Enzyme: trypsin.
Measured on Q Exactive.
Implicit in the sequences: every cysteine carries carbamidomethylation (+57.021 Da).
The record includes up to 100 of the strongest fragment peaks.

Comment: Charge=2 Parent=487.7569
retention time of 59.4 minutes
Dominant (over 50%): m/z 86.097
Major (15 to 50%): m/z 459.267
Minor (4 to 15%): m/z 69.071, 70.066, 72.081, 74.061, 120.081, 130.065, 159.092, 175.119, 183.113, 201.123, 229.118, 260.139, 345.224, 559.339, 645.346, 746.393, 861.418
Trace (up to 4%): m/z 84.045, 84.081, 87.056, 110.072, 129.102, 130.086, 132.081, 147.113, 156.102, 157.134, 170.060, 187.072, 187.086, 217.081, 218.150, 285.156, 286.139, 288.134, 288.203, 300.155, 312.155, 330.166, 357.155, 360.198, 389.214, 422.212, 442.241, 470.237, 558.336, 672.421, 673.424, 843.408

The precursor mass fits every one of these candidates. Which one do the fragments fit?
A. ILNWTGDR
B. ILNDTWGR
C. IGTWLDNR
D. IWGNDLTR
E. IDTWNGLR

E
b and y ions that find a matching peak: 2 for A, 3 for B, 2 for C, 2 for D and 9 for E.

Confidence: 99%
Assignments:
* 74.061 = Imm-T
* 86.097 = Imm-L/I
* 87.056 = Imm-N
* 159.092 = Imm-W
* 175.119 = y1
* 201.123 = a2
* 217.081 = int. DT
* 229.118 = b2
* 260.139 = int. TW-28
* 285.156 = int. NGL
* 288.134 = int. TW
* 288.203 = y2
* 312.155 = b3-18
* 330.166 = b3
* 345.224 = y3
* 422.212 = y7-18(2+)
* 442.241 = y4-17
* 459.267 = y4
* 645.346 = y5
* 746.393 = y6
* 843.408 = y7-18
* 861.418 = y7